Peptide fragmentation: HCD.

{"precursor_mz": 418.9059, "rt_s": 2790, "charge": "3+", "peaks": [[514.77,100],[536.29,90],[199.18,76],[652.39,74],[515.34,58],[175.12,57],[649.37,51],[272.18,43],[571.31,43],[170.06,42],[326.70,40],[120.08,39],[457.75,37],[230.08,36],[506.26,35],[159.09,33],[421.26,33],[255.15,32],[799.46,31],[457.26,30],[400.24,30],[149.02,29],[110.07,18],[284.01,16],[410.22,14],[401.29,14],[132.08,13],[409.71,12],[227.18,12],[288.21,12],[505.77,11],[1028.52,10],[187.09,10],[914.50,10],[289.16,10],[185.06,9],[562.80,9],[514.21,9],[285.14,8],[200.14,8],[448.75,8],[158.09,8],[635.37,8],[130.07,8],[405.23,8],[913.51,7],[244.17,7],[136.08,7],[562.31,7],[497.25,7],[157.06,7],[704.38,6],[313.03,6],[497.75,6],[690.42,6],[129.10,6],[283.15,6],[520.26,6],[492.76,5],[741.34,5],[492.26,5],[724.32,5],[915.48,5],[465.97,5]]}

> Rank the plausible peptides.
LLN[Deamidated]NFHNLLR
Chance of being right: 95%
Competing matches: LLNN[Deamidated]FHNLLR - 5%

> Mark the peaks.
110.07  Imm-H
120.08  Imm-F
158.09  y1-17
175.12  y1
199.18  a2
227.18  b2
230.08  N[Deamidated]N internal
285.14  FH internal
288.21  y2
326.70  y5(2+)
400.24  y6(2+)
401.29  y3
448.75  y7-17(2+)
457.26  y7(2+)
506.26  y8-17(2+)
514.21  N[Deamidated]NFH internal
514.77  y8(2+)
515.34  y4
562.80  y9-17(2+)
571.31  y9(2+)
635.37  y5-17
652.39  y5
799.46  y6
913.51  y7

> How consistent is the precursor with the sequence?
Calculated m/z 418.9033 implies an error of +6.2 ppm.